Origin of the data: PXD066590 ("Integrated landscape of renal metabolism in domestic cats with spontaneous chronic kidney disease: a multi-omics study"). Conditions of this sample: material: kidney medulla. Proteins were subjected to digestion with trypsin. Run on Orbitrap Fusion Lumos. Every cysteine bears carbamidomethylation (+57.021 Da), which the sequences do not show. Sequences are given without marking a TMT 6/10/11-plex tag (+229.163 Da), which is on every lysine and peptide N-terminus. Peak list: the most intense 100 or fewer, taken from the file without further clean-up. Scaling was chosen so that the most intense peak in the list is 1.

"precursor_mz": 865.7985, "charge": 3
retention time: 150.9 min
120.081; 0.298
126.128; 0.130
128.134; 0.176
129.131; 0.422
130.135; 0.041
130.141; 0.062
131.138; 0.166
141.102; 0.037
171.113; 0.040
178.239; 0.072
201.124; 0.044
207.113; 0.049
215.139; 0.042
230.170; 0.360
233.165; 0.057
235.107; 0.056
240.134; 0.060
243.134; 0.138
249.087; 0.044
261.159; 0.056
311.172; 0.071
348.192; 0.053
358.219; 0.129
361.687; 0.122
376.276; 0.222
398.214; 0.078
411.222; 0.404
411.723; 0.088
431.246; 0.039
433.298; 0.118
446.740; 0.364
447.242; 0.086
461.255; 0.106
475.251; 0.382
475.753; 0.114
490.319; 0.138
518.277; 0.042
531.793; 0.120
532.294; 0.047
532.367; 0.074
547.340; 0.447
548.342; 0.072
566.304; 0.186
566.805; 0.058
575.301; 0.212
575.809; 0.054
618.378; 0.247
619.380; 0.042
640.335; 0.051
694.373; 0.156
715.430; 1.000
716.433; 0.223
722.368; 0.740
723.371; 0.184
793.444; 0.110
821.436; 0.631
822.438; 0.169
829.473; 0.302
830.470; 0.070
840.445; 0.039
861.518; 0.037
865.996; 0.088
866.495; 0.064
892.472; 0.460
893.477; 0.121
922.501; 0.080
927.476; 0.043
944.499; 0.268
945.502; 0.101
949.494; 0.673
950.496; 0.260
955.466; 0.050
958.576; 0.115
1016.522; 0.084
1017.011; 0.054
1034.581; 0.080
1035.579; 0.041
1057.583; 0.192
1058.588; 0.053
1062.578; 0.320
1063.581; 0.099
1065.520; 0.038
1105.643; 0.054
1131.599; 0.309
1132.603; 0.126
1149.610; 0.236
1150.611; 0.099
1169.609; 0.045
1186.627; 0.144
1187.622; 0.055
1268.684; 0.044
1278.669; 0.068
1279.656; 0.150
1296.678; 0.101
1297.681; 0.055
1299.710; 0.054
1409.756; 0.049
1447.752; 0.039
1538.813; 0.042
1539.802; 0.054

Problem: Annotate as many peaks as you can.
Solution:
376.276 → y1
490.319 → y2
547.340 → y3
618.378 → y4
715.430 → y5
358.219 → y5++
829.473 → y6
944.499 → y7
1057.583 → y8
1186.627 → y9
1299.710 → y10
431.246 → b3
518.277 → b4
575.301 → b5
722.368 → b6
821.436 → b7
892.472 → b8
949.494 → b9
1062.578 → b10
1149.610 → b11
1296.678 → b12
1409.756 → b13
1538.813 → b14
927.476 → y7-NH3
1169.609 → y9-NH3
1131.599 → b11-H2O
1278.669 → b12-H2O
694.373 → a6
793.444 → a7
1034.581 → a10
1268.684 → a12
171.113 → int VA
201.124 → int LS
207.113 → int SF-CO
215.139 → int LE-CO
233.165 → int FL-CO
235.107 → int SF
243.134 → int LE
261.159 → int FL
348.192 → int LSF
120.081 → immonium F
230.170 → whole tag
126.128 → reporter ion
128.134 → reporter ion
129.131 → reporter ion
130.135 → reporter ion
130.141 → reporter ion
131.138 → reporter ion
548.342 → y3 iso1
619.380 → y4 iso1
716.433 → y5 iso1
723.371 → b6 iso1
822.438 → b7 iso1
830.470 → y6 iso1
893.477 → b8 iso1
945.502 → y7 iso1
950.496 → b9 iso1
1035.579 → a10 iso1
1058.588 → y8 iso1
1063.581 → b10 iso1
1132.603 → b11-H2O iso1
1150.611 → b11 iso1
1187.622 → y9 iso1
1297.681 → b12 iso1

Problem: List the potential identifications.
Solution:
1. GGSSGFVAGLSFLELDNPAGNK	high, 99%

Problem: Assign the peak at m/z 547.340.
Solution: The peak at m/z 547.340 belongs to y3, i.e. the last 3 residues (GNK), charge 1+.

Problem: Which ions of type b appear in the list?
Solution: b3, b4, b5, b6, b7, b8, b9, b10, b11, b12, b13 and b14.

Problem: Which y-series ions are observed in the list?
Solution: y1, y2, y3, y4, y5, y6, y7, y8, y9 and y10.

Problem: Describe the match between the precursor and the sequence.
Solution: Theory gives m/z 865.7988; the error is then -0.4 ppm.